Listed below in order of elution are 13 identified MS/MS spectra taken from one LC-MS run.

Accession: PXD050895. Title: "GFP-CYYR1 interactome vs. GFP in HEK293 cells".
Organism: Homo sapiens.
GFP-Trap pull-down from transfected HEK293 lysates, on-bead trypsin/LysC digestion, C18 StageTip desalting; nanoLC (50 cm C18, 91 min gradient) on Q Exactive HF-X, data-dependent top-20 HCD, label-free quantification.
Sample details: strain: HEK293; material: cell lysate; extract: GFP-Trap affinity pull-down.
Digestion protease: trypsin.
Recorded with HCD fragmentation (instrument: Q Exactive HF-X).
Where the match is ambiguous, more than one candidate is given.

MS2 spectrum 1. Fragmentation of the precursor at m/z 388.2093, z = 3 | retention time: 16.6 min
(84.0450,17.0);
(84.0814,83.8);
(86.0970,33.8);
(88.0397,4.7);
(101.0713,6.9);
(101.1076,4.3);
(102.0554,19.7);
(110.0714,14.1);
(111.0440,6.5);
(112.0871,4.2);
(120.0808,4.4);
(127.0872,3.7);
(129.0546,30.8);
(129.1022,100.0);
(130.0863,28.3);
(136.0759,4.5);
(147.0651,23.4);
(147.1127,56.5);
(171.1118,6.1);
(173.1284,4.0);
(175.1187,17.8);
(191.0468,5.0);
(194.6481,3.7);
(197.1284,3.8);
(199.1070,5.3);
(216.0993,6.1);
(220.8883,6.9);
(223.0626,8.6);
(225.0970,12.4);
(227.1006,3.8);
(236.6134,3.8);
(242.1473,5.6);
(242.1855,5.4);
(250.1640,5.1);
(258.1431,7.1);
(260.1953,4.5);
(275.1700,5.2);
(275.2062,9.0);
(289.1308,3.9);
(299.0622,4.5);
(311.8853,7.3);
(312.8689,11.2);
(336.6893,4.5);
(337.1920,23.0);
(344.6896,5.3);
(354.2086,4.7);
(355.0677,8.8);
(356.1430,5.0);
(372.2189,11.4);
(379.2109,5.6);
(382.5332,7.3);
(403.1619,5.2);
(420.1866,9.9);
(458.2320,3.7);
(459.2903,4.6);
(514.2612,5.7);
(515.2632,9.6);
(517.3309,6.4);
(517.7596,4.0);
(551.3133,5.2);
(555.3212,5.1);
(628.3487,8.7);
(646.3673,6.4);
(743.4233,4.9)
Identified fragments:
y1: 147.1127
y2: 275.2062
y3^2+: 194.6481
y4: 517.3309
y5: 646.3673
y6: 743.4233
y6^2+: 372.2189
y9^2+: 517.7596
b4: 420.1866
y1-H2O: 129.1022
y1-NH3: 130.0863
y4-H2O^2+: 250.1640
b4-NH3: 403.1619
a1: 101.1076
prec-NH3^3+: 382.5332
internal PEE: 356.1430
E-H2O immonium: 84.0450
K-NH3 immonium: 84.0814
L/I immonium: 86.0970
E immonium: 102.0554
Assignment: KCSTPEEIKK
Posterior probability: 99%
Calculated mass: 1161.6064 Da
Share of listed intensity explained: 56%
Bonds covered: 7 of 9
From protein: Destrin (DSTN, P60981)
Measured neutral mass: 1161.606 Da
Order taken from the database: C2-T4

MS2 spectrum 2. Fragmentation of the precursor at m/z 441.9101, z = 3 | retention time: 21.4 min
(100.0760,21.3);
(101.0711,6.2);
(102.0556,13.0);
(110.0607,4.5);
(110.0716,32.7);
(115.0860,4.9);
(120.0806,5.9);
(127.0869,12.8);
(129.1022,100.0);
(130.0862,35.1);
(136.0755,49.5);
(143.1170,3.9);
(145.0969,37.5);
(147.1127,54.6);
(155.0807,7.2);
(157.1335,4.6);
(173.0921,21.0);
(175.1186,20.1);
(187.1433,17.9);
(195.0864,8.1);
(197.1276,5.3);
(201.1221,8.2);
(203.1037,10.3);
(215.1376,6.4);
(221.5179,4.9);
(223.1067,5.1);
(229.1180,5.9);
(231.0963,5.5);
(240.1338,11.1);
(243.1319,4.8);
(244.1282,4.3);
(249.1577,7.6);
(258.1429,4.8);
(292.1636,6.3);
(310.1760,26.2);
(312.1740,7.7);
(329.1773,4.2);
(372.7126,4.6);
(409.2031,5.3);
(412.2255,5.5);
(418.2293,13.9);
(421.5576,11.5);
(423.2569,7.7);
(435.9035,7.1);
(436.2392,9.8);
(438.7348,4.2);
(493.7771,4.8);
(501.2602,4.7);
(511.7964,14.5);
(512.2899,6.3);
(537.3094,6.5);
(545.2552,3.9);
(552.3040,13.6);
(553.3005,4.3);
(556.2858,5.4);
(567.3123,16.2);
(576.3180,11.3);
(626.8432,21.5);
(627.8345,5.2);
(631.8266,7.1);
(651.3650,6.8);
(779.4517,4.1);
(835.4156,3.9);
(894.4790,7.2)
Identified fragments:
y1: 147.1127
y2: 310.1760
y3: 423.2569
y4: 552.3040
y5: 651.3650
y6: 779.4517
y7: 894.4790
y8^2+: 511.7964
y9^2+: 576.3180
y10^2+: 626.8432
y10^3+: 418.2293
b2: 173.0921
b5: 545.2552
y1-H2O: 129.1022
y1-NH3: 130.0862
y2-H2O: 292.1636
y9-H2O^2+: 567.3123
b2-H2O: 155.0807
b4-H2O: 412.2255
a2: 145.0969
prec-H2O^3+: 435.9035
prec-NH3^3+: 436.2392
internal VE-CO: 201.1221
internal TE-CO: 203.1037
internal EI-CO: 215.1376
internal VE: 229.1180
internal TE: 231.0963
internal EK-H2O: 240.1338
internal EI: 243.1319
internal KD: 244.1282
internal EK: 258.1429
E immonium: 102.0556
Y immonium: 136.0755
Assignment: ATEKDKVEIYK
Posterior probability: 99%
Calculated mass: 1322.7082 Da
Share of listed intensity explained: 69%
Bonds covered: 10 of 10
From protein: Exosome complex component CSL4 (EXOSC1, Q9Y3B2)
Measured neutral mass: 1322.708 Da
Order taken from the database: none

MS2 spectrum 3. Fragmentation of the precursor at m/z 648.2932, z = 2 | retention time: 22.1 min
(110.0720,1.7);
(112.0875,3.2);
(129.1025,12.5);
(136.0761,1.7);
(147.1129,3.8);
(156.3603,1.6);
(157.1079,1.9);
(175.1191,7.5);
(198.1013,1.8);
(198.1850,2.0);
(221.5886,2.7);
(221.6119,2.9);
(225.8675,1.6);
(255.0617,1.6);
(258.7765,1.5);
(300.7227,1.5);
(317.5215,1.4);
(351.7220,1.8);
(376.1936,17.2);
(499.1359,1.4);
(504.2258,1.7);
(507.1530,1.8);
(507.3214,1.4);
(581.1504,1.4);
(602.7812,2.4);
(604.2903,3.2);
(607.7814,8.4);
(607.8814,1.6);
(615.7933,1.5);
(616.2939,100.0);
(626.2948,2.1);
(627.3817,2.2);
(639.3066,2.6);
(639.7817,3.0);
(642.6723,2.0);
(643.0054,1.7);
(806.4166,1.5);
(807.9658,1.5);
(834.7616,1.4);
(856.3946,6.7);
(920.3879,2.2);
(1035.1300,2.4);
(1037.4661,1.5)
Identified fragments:
y1: 175.1191
y4: 376.1936
b4: 504.2258
b8: 920.3879
y1-H2O: 157.1079
b8-CH4SO: 856.3946
prec-CH4SO^2+: 616.2939
prec-NH3^2+: 639.7817
R-NH3 immonium: 112.0875
Assignment: RM[Oxidation]AEFGPDSGGR
Posterior probability: 90%
Calculated mass: 1294.5724 Da
Share of listed intensity explained: 64%
Bonds covered: 3 of 11
From protein: YEATS domain-containing protein 4 (YEATS4, O95619)
Measured neutral mass: 1294.572 Da
Order taken from the database: R1-E4, F5-D8, S9-G11

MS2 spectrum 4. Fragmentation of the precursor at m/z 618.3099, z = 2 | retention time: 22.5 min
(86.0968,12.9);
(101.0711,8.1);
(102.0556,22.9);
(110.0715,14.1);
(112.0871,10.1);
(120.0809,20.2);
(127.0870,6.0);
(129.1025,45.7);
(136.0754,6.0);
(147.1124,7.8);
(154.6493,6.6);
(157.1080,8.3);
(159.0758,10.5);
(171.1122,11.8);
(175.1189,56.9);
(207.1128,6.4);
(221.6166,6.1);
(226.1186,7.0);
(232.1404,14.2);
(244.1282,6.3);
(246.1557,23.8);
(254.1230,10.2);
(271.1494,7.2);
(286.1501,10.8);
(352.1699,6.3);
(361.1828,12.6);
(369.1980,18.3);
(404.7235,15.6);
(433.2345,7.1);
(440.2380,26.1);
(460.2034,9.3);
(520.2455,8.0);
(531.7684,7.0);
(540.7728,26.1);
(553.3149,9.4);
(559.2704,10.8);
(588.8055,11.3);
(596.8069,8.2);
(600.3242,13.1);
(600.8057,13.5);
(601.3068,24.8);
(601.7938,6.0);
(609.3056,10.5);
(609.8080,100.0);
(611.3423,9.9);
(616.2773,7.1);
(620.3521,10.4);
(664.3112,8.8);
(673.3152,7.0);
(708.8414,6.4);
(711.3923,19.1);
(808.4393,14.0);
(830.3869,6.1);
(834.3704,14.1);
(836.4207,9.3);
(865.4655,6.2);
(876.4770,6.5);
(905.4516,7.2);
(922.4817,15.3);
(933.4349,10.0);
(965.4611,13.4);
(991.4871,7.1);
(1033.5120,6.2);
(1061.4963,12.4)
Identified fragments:
y1: 175.1189
y5: 620.3521
y7: 836.4207
y8: 965.4611
b2: 271.1494
b5: 616.2773
b7: 834.3704
b8: 933.4349
b9: 1061.4963
y1-H2O: 157.1080
y2-NH3: 286.1501
b2-NH3: 254.1230
prec-H2O^2+: 609.3056
Q immonium: 101.0711
E immonium: 102.0556
R-NH3 immonium: 112.0871
F immonium: 120.0809
Assignment: NRESEAFVQR
Posterior probability: 99%
Calculated mass: 1234.6054 Da
Share of listed intensity explained: 27%
Bonds covered: 6 of 9
From protein: Mitochondrial import inner membrane translocase subunit Tim29 (TIMM29, Q9BSF4)
Measured neutral mass: 1234.605 Da
Order taken from the database: N1-R2, S4-E5, A6-F7

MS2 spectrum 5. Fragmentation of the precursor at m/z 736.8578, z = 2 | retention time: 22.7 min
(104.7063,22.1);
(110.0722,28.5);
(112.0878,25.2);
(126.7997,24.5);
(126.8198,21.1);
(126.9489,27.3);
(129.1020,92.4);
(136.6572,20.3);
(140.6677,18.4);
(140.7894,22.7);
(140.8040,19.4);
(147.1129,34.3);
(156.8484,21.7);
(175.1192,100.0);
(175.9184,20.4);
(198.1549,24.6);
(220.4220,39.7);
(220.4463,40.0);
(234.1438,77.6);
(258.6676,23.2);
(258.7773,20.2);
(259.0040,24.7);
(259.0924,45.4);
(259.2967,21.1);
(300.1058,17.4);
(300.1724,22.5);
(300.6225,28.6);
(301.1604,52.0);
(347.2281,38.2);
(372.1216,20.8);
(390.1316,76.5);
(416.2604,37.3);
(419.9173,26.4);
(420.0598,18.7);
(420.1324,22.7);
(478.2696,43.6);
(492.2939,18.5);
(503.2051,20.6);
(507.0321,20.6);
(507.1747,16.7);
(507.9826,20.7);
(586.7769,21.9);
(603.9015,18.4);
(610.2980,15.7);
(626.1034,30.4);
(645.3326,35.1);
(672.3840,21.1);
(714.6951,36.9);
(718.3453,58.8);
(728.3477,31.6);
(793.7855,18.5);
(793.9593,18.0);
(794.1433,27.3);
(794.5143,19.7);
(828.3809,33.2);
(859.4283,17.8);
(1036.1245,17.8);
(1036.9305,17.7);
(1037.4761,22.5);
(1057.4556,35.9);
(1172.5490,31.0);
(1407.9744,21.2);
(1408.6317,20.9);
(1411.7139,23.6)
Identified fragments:
y1: 175.1192
y3: 416.2604
y5: 645.3326
y7: 859.4283
y10: 1172.5490
y10^2+: 586.7769
b3: 301.1604
b8: 828.3809
b10: 1057.4556
prec-NH3^2+: 728.3477
R-NH3 immonium: 112.0878
Assignment: SGRPSEVDNDQLR
Posterior probability: 90%
Calculated mass: 1471.7015 Da
Share of listed intensity explained: 22%
Bonds covered: 5 of 12
From protein: Histone-lysine N-methyltransferase SETMAR (SETMAR, Q53H47)
Measured neutral mass: 1471.701 Da
Order taken from the database: S1-R3, P4-E6, V7-D8, N9-D10, Q11-L12

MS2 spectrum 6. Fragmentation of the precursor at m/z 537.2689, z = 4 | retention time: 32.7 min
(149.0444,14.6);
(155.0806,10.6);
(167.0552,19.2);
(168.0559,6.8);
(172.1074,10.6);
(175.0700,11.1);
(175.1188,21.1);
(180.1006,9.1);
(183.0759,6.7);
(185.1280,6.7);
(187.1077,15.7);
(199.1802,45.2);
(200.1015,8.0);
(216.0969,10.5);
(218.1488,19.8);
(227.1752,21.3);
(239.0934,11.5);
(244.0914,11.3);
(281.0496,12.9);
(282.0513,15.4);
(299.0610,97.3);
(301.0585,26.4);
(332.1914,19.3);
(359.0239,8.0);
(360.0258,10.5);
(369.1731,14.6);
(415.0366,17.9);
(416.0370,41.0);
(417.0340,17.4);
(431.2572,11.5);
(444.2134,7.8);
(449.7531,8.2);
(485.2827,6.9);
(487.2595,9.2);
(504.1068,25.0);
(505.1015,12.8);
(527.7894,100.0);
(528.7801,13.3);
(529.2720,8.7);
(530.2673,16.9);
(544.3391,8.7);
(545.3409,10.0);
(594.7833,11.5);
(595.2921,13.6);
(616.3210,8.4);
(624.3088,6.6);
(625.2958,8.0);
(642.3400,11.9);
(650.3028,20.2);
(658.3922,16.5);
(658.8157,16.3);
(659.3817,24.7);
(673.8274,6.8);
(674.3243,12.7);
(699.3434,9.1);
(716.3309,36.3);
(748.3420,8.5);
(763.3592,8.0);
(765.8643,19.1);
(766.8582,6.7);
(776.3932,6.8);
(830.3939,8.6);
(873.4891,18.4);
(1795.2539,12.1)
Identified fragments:
y2: 218.1488
y9^2+: 530.2673
y10^2+: 594.7833
y11^2+: 658.8157
y12^2+: 716.3309
y13^2+: 765.8643
b2: 227.1752
b6: 616.3210
y11-NH3^2+: 650.3028
a2: 199.1802
Assignment: LISSSQVDQETGFNRHEAK
Posterior probability: 90%
Calculated mass: 2145.0451 Da
Share of listed intensity explained: 20%
Bonds covered: 7 of 18
From protein: E3 ubiquitin-protein ligase Praja-2 (PJA2, O43164)
Measured neutral mass: 2145.046 Da
Order taken from the database: S3-Q6, T11-E17, A18-K19

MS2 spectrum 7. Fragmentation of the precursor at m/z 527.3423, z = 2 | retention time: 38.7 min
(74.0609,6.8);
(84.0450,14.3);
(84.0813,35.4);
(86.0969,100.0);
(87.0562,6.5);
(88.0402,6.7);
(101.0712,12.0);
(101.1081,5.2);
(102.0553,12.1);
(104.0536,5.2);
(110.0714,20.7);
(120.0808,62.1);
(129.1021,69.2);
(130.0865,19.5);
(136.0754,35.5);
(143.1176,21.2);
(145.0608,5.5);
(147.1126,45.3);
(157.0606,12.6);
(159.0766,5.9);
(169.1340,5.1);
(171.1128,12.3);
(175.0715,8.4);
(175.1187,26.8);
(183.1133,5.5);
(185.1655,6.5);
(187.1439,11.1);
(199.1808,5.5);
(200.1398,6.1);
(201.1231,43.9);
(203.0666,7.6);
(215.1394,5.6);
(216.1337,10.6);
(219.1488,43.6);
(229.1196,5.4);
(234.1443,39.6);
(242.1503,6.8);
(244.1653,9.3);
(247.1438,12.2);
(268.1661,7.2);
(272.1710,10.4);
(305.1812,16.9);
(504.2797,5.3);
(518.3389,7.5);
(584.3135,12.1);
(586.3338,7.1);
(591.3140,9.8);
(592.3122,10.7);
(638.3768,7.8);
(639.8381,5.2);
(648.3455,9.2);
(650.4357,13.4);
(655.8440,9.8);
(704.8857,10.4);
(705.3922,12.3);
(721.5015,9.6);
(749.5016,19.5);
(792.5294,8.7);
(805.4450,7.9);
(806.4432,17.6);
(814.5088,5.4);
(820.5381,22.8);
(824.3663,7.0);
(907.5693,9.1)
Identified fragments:
y1: 147.1126
y2: 234.1443
y3: 305.1812
b6: 650.4357
b7: 749.5016
b8: 820.5381
b9: 907.5693
y1-H2O: 129.1021
y1-NH3: 130.0865
y2-H2O: 216.1337
a2: 185.1655
a7: 721.5015
prec-H2O^2+: 518.3389
internal AVA: 242.1503
internal PAV: 268.1661
K-NH3 immonium: 84.0813
L/I immonium: 86.0969
K immonium: 101.1081
Assignment: VLRLPAVASK
Posterior probability: 90%
Calculated mass: 1052.6706 Da
Share of listed intensity explained: 43%
Bonds covered: 4 of 9
From protein: Phosphoribosylformylglycinamidine synthase (PFAS, O15067)
Measured neutral mass: 1052.670 Da
Order taken from the database: V1-A6

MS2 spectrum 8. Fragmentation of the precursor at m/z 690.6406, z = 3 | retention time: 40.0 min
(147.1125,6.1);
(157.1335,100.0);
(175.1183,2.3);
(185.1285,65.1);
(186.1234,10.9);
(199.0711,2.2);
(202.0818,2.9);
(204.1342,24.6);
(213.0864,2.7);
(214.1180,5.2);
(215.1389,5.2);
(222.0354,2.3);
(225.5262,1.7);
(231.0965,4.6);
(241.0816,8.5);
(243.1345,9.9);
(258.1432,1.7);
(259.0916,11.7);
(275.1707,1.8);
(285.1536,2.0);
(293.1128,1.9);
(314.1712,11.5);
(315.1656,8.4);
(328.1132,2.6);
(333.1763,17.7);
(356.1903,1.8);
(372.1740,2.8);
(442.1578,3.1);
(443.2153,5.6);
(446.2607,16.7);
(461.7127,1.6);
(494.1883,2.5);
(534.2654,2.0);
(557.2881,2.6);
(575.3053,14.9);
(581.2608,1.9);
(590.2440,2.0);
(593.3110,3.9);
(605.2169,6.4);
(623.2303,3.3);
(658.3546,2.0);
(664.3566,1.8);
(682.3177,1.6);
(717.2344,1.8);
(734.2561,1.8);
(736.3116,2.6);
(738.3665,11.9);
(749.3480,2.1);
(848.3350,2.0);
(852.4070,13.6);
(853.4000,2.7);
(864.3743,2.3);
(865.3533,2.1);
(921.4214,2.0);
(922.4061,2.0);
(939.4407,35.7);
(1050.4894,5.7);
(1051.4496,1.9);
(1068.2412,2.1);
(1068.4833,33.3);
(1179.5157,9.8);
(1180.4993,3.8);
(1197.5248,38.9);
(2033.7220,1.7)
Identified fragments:
y1: 147.1125
y2: 275.1707
y5: 534.2654
y8: 864.3743
b2: 214.1180
b3: 285.1536
b4: 356.1903
b7: 749.3480
y2-NH3: 258.1432
a2: 186.1234
Assignment: NVAAYTEQEEADSQGCVQK
Posterior probability: 90%
Calculated mass: 2068.9008 Da
Share of listed intensity explained: 6%
Bonds covered: 8 of 18
From protein: Golgin subfamily A member 4 (GOLGA4, Q13439)
Measured neutral mass: 2068.900 Da
Order taken from the database: N1-V2, Y5-E7, Q8-A11, D12-Q14, G15-V17
Apparently also in the isolation window: ALEESNYELEGK (2+, m/z 691.33): b2 185.1285, y2 204.1342, b3 314.1712, y3 333.1763, y4 446.2607, y6 738.3665, y7 852.4070, y8 939.4407, y9 1068.4833, y10 1197.5248

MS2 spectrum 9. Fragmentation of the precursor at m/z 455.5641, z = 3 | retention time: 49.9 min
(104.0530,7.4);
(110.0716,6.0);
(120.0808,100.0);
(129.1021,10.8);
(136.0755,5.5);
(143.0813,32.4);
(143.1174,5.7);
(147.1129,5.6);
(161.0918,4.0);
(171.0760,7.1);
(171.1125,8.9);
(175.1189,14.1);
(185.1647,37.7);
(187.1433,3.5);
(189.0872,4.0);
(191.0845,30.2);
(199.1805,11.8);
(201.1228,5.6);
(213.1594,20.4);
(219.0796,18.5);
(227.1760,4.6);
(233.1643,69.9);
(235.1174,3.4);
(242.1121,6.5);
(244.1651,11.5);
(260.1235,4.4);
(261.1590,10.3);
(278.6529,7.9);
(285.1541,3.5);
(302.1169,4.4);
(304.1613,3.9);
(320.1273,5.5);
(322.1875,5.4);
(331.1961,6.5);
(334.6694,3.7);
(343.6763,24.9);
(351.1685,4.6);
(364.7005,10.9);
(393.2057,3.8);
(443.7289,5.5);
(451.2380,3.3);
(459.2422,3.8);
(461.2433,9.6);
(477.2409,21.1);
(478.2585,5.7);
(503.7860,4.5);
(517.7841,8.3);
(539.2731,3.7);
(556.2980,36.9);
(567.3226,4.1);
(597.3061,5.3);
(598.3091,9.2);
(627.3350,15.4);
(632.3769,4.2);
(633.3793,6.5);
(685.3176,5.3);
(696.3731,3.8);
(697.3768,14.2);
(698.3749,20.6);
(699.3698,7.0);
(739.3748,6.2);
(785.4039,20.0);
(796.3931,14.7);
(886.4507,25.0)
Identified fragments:
y1: 175.1189
y2: 322.1875
y3: 459.2422
y4: 556.2980
y4^2+: 278.6529
y5: 627.3350
y6: 698.3749
y7: 785.4039
y7^2+: 393.2057
y8: 886.4507
y8^2+: 443.7289
b2: 261.1590
y4-NH3: 539.2731
a2: 233.1643
internal AA: 143.0813
internal TS-CO: 161.0918
internal TS-H2O: 171.0760
internal TS: 189.0872
internal SM-CO: 191.0845
internal IS: 201.1228
internal SM: 219.0796
internal PH: 235.1174
internal TSA-H2O: 242.1121
internal TSA: 260.1235
internal SMT-H2O: 302.1169
internal SMT: 320.1273
M immonium: 104.0530
H immonium: 110.0716
F immonium: 120.0808
Assignment: FISMTSAAPHFR
Posterior probability: 99%
Calculated mass: 1363.6707 Da
Share of listed intensity explained: 60%
Bonds covered: 9 of 11
From protein: EEF1A lysine methyltransferase 4 (EEF1AKMT4, P0DPD7)
Measured neutral mass: 1363.670 Da
Order taken from the database: F1-I2, S3-M4
Apparently also in the isolation window: LGNFFSPK (2+, m/z 455.24): y1 147.1129, b2 171.1125, y2 244.1651, b3 285.1541, y3 331.1961, y6 739.3748, y7 796.3931

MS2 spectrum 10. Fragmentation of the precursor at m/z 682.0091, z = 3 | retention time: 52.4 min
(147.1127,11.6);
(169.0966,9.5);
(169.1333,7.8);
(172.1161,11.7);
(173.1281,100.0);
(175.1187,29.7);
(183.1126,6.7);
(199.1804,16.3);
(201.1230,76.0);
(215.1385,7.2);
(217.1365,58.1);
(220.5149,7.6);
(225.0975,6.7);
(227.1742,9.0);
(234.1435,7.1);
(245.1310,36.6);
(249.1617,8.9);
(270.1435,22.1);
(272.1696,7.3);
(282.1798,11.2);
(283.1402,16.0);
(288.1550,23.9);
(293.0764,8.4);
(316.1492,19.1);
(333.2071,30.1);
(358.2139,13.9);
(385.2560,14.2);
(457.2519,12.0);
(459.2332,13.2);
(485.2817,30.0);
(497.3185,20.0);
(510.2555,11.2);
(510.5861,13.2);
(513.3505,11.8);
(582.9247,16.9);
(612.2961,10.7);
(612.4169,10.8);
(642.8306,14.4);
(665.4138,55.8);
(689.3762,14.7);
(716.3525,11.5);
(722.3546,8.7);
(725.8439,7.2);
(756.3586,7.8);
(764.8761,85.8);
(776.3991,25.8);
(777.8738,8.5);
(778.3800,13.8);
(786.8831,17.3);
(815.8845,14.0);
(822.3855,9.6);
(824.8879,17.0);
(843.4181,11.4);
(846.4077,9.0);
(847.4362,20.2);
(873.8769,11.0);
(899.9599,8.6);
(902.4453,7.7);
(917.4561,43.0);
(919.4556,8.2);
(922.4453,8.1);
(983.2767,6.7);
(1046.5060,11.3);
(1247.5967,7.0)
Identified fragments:
y1: 175.1187
y4: 457.2519
y8: 917.4561
y8^2+: 459.2332
y9: 1046.5060
y13^2+: 716.3525
y14^2+: 764.8761
y15^2+: 822.3855
y17^2+: 922.4453
b2: 201.1230
b3: 288.1550
y14-NH3^2+: 756.3586
b2-H2O: 183.1126
b3-H2O: 270.1435
a2: 173.1281
internal PGQ: 283.1402
internal SLD: 316.1492
internal PGQSLE: 612.2961
Assignment: SLSLDPGQSLEPHPEGPQR
Posterior probability: 99%
Calculated mass: 2043.0021 Da
Share of listed intensity explained: 43%
Bonds covered: 9 of 18
From protein: FYVE, RhoGEF and PH domain-containing protein 1 (FGD1, P98174)
Measured neutral mass: 2043.005 Da
Order taken from the database: S1-L2, G7-L10, P12-E15, G16-Q18

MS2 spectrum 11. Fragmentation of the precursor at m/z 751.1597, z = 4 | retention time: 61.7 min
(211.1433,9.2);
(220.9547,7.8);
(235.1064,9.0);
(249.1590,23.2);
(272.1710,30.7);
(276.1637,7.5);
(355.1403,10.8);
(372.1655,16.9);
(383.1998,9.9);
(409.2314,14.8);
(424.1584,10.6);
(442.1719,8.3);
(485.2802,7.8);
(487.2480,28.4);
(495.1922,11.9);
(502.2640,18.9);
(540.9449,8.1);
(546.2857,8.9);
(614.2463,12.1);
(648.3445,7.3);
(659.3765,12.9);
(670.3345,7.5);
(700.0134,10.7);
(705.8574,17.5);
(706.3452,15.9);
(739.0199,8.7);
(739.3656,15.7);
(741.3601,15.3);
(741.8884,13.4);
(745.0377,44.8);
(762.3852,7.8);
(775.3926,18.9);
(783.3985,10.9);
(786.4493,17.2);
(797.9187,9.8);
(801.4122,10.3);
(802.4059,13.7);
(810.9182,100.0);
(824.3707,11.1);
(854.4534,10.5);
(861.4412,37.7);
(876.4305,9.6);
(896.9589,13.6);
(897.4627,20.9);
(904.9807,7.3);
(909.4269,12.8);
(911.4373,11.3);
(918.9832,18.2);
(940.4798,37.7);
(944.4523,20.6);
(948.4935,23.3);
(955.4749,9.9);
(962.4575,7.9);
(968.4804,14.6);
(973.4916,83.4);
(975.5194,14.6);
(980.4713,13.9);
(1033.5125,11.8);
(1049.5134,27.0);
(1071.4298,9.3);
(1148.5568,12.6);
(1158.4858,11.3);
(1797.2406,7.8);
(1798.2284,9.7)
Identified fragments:
y10^2+: 648.3445
y11^2+: 705.8574
y13^2+: 797.9187
y14^2+: 854.4534
y15^2+: 918.9832
y16^2+: 975.5194
Assignment: VRESLPELQIEIIADYEVHPNRRPK
Posterior probability: 90%
Calculated mass: 3000.6145 Da
Share of listed intensity explained: 7%
Bonds covered: 6 of 24
From protein: Cyanocobalamin reductase / alkylcobalamin dealkylase (MMACHC, Q9Y4U1)
Measured neutral mass: 3000.610 Da
Order taken from the database: V1-Q9, I13-A14, Y16-K25

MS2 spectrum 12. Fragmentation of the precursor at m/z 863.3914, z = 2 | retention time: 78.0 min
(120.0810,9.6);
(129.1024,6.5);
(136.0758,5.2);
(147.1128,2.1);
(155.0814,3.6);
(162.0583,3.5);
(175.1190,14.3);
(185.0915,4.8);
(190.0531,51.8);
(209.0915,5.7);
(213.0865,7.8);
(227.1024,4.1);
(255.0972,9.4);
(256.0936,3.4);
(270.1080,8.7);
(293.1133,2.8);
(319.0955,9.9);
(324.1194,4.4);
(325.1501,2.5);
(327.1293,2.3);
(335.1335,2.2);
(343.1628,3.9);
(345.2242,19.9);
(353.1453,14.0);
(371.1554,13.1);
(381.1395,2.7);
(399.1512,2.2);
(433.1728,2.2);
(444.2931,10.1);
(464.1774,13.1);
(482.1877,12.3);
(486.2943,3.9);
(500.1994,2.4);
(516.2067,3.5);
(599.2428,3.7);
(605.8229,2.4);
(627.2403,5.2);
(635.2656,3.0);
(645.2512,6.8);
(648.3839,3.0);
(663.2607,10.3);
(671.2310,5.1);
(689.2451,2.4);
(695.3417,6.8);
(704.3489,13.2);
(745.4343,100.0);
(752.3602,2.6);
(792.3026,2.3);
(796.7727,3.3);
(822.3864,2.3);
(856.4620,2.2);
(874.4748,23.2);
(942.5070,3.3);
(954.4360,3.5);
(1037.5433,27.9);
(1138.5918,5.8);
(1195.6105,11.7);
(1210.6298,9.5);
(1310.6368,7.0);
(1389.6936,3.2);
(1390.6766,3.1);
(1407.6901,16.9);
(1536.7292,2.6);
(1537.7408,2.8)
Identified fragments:
y1: 175.1190
y3: 345.2242
y4: 444.2931
y6: 648.3839
y7: 745.4343
y8: 874.4748
y9: 1037.5433
y10: 1138.5918
y11: 1195.6105
y12: 1310.6368
y13: 1407.6901
y13^2+: 704.3489
y14: 1536.7292
b1: 190.0531
b2: 319.0955
b6: 689.2451
y8-H2O: 856.4620
y13-H2O^2+: 695.3417
b2-CH4SO: 255.0972
b6-H2O: 671.2310
a1: 162.0583
internal PG: 155.0814
internal PD-CO: 185.0915
internal EP-H2O: 209.0915
internal PD: 213.0865
internal EP: 227.1024
internal PDG: 270.1080
internal YE: 293.1133
internal PDGT: 371.1554
internal EPDG: 399.1512
internal PDGTYE: 663.2607
F immonium: 120.0810
Y immonium: 136.0758
y14 isotope: 1537.7408
Assignment: [Acetyl]-M[Oxidation]EPDGTYEPGFVGIR
Posterior probability: 99%
Calculated mass: 1724.7716 Da
Share of listed intensity explained: 76%
Bonds covered: 12 of 14
From protein: DNA-directed RNA polymerase II subunit RPB9 (POLR2I, P36954)
Measured neutral mass: 1724.768 Da
Order taken from the database: G10-F11, G13-I14

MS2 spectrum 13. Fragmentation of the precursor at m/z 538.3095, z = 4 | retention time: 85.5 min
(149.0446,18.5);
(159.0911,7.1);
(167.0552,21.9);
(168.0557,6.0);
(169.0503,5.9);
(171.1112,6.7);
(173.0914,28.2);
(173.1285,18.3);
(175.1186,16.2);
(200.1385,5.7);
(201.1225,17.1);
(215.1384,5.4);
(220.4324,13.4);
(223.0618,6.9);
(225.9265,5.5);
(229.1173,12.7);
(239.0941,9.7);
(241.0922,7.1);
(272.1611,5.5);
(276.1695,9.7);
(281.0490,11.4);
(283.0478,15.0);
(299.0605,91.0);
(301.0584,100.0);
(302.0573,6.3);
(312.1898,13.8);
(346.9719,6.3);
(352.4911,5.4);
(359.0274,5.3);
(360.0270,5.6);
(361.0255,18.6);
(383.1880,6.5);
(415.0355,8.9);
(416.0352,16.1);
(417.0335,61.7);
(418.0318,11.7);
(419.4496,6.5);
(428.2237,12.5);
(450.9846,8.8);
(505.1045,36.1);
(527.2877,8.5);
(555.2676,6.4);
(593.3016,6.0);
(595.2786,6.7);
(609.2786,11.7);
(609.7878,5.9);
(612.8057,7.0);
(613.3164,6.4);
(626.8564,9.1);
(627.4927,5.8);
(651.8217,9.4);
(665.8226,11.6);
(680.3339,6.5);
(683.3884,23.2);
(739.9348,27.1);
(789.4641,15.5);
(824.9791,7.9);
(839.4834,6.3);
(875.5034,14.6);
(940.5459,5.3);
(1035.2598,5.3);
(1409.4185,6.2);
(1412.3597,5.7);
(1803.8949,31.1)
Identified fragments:
y4: 428.2237
y5: 527.2877
y11^2+: 626.8564
y12^2+: 683.3884
y13^2+: 739.9348
y14^2+: 789.4641
y15^2+: 824.9791
y16^2+: 875.5034
b2: 173.0914
b3: 272.1611
b4-H2O: 383.1880
b6-H2O: 555.2676
Assignment: TAVETAVLLLRIDDIVSGHK
Posterior probability: 99%
Calculated mass: 2149.2107 Da
Share of listed intensity explained: 18%
Bonds covered: 10 of 19
From protein: T-complex protein 1 subunit gamma (CCT3, P49368)
Measured neutral mass: 2149.209 Da
Order taken from the database: T1-A2, L10-I15, S17-K20